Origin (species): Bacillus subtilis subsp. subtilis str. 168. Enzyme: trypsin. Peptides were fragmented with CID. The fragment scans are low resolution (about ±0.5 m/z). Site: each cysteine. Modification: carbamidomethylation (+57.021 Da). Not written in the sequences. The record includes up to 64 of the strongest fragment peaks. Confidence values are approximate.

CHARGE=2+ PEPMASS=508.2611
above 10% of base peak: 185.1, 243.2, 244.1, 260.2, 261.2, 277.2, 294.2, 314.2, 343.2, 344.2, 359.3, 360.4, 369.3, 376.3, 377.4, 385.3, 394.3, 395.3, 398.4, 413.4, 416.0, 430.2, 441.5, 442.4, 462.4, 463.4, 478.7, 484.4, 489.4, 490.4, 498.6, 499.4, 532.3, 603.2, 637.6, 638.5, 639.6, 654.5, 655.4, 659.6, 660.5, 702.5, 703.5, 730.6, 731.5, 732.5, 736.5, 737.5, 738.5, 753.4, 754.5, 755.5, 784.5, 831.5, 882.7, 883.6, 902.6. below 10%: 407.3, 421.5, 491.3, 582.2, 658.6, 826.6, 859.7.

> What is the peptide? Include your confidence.
IAEVAYHVN 99%

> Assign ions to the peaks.
185.1 (b(2)+); 314.2 (b(3)+); 369.3 (y(3)+); 395.3 (b(4)-H2O+); 413.4 (b(4)+); 484.4 (b(5)+); 532.3 (y(4)+); 603.2 (y(5)+); 702.5 (y(6)+); 703.5 (y(6)+ isotope); 784.5 (b(7)+); 831.5 (y(7)+); 883.6 (b(8)+); 902.6 (y(8)+)

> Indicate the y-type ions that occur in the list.
y3, y4, y5, y6, y7 and y8.